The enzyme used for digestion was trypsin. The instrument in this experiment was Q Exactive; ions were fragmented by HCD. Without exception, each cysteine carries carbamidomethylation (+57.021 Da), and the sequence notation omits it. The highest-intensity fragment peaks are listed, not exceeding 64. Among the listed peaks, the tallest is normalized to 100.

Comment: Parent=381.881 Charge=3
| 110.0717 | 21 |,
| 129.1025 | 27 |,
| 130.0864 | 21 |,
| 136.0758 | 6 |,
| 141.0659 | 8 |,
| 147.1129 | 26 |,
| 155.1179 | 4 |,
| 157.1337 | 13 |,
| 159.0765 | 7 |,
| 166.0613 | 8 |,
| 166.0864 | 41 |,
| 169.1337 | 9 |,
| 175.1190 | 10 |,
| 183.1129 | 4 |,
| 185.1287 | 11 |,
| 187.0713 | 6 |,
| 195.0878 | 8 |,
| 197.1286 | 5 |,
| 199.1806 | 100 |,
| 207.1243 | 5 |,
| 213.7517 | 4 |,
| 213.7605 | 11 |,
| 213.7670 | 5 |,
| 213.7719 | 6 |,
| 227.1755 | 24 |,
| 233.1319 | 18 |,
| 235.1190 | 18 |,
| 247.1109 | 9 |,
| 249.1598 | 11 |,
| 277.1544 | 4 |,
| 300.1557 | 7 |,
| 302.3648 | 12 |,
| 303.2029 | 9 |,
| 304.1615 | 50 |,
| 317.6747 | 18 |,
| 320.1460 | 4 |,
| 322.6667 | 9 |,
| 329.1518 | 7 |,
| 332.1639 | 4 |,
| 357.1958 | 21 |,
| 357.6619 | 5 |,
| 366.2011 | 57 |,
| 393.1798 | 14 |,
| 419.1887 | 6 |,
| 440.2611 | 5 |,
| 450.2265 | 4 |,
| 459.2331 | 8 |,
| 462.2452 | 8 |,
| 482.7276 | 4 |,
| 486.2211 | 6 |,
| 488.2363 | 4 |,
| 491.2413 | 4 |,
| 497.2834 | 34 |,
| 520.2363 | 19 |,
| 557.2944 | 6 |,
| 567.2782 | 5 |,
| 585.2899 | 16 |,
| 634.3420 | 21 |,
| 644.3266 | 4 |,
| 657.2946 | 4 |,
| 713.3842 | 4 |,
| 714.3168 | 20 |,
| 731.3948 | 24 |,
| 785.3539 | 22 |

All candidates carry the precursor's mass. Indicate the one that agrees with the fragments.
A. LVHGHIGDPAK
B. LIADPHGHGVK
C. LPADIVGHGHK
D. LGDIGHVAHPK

B fits best. In terms of matched b and y ions, the counts are 1 for A, 10 for B, 3 for C and 1 for D.

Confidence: almost certain
Annotation: 147.1129 (y1); 303.2029 (y3); 440.2611 (y4); 497.2834 (y5); 634.3420 (y6); 317.6747 (y6^2); 731.3948 (y7); 366.2011 (y7^2); 459.2331 (y9^2); 227.1755 (b2); 129.1025 (y1-H2O); 130.0864 (y1-NH3); 450.2265 (y9-H2O^2); 199.1806 (a2); 157.1337 (internal IA-CO); 159.0765 (internal AD-CO); 185.1287 (internal IA); 187.0713 (internal AD); 195.0878 (internal HG); 207.1243 (internal PH-CO); 235.1190 (internal PH); 300.1557 (internal IAD); 486.2211 (internal PHGHG); 585.2899 (internal PHGHGV); 110.0717 (immonium H)
Probable second peptide in the scan: VM(ox)IAGHTDER, charge 3, m/z 382.19; its peaks: 175.1190 (y1); 247.1109 (b2); 304.1615 (y2); 419.1887 (y3); 520.2363 (y4); 657.2946 (y5); 714.3168 (y6); 785.3539 (y7)